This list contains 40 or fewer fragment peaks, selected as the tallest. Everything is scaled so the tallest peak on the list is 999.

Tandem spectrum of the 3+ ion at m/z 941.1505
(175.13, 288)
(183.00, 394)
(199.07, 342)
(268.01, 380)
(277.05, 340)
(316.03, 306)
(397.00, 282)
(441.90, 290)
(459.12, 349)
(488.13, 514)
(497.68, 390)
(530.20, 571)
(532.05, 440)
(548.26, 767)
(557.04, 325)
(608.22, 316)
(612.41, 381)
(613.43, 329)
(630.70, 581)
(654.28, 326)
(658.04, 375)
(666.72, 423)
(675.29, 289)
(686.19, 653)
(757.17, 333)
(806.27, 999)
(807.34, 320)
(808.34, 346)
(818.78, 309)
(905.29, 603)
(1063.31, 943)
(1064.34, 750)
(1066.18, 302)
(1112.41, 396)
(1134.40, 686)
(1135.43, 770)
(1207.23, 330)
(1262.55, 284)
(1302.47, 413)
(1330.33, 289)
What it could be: {"RFPSPTPTNNFALDGAAGTVYLAAVNR at M+1": "80%"}
Measured neutral mass: 2820.430 Da (M+1 peak)
Peak labels:
175.13,y1
459.12,y4
488.13,b4
530.20,y5
630.70,b11 2+
686.19,b6
806.27,y7
807.34,y7 M+1
808.34,b15 2+
905.29,y8
1063.31,y10
1064.34,y10 M+1
1112.41,b10
1134.40,y11
1262.55,y13
1330.33,b12

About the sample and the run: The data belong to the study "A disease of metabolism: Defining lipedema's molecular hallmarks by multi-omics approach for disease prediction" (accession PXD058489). The analysed material came from Homo sapiens. Recorded for this sample: run type: fraction series; material: subcutaneous adipose tissue; fraction: gel slice 1. The peptides come from proteins digested with trypsin. Measured on Orbitrap Fusion Lumos. Fragment tolerance: 0.5 m/z.